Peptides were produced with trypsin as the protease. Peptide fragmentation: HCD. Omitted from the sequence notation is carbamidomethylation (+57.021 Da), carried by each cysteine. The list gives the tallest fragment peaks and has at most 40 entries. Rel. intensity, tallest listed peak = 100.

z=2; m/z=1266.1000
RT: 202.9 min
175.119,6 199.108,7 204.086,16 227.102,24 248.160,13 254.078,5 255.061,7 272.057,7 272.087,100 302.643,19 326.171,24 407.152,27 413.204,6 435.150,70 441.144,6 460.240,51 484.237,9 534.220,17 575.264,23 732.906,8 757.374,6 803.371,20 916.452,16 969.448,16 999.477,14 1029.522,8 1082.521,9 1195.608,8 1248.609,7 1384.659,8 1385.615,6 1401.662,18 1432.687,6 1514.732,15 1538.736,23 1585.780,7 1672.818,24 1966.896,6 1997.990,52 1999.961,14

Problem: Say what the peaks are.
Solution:
y2: 248.160
y4: 460.240
y5: 575.264
y7: 803.371
y8: 916.452
y9: 1029.522
y12: 1401.662
y13: 1514.732
y14: 1585.780
y15: 1672.818
y18: 1997.990
y18(2+): 999.477
b2: 272.087
b3: 435.150
b4: 534.220
y12-17: 1384.659
b2-18: 254.078
b2-17: 255.061
a3: 407.152
internal PE-28: 199.108
internal PE: 227.102
internal VPE: 326.171
internal PEVS: 413.204
internal PEVSA: 484.237

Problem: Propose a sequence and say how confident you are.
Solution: (+42.01)-DNYVPEVSALDQEIIEVDPDTK (confidence 99%)

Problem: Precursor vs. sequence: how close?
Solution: The calculated m/z equals 1266.1054; accordingly, the error equals -4.3 ppm.

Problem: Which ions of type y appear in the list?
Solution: y2, y4, y5, y7, y8, y9, y12, y13, y14, y15 and y18.